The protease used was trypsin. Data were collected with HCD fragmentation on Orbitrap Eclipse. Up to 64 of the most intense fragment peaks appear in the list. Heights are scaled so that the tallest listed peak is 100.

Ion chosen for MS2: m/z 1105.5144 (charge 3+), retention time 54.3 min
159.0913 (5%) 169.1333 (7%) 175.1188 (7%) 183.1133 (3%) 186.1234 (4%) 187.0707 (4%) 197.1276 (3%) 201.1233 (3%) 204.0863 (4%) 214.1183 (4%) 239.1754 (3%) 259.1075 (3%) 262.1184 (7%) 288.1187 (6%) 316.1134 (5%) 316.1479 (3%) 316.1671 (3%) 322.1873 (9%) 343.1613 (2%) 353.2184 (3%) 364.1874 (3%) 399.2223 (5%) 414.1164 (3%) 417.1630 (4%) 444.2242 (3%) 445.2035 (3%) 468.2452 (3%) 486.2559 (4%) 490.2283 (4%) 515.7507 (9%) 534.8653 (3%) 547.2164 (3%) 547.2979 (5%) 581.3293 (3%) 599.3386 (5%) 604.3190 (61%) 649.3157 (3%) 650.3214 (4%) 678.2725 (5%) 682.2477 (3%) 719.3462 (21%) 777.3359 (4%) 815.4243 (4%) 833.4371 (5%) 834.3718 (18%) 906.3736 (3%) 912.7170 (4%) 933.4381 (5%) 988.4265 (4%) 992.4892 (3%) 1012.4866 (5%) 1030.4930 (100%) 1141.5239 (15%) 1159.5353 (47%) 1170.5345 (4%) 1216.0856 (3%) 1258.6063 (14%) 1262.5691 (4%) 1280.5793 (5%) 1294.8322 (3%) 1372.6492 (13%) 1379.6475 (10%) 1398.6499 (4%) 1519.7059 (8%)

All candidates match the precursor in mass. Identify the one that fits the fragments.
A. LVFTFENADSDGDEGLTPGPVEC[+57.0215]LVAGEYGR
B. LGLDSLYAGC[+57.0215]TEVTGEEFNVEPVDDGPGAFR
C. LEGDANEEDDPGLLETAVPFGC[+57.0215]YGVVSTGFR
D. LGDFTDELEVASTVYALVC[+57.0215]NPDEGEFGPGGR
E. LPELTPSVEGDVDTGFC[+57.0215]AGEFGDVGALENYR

Candidate B, LGLDSLYAGC[+57.0215]TEVTGEEFNVEPVDDGPGAFR.

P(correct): 0.99
Explained peaks: 169.1333 -> internal PV-CO; 175.1188 -> y1+; 183.1133 -> internal SL-H2O; 186.1234 -> internal NV-CO; 187.0707 -> internal GE; 197.1276 -> internal PV; 201.1233 -> internal SL; 214.1183 -> internal NV; 262.1184 -> internal FN; 288.1187 -> internal TGE; 316.1134 -> internal GEE; 316.1479 -> internal LDS; 322.1873 -> y2+; 343.1613 -> internal NVE; 364.1874 -> internal SLY; 399.2223 -> b4+; 417.1630 -> internal TGEE; 468.2452 -> b5-H2O+; 486.2559 -> b5+; 490.2283 -> internal EFNV; 515.7507 -> y10++; 547.2979 -> y5+; 581.3293 -> b6-H2O+; 599.3386 -> b6+; 604.3190 -> y6+; 719.3462 -> y7+; 815.4243 -> b8-H2O+; 833.4371 -> b8+; 834.3718 -> y8+; 933.4381 -> y9+; 1012.4866 -> y10-H2O+; 1030.4930 -> y10+; 1141.5239 -> y11-H2O+; 1159.5353 -> y11+; 1258.6063 -> y12+; 1262.5691 -> b12-H2O+; 1280.5793 -> b12+; 1372.6492 -> y13+; 1379.6475 -> b13+; 1519.7059 -> y14+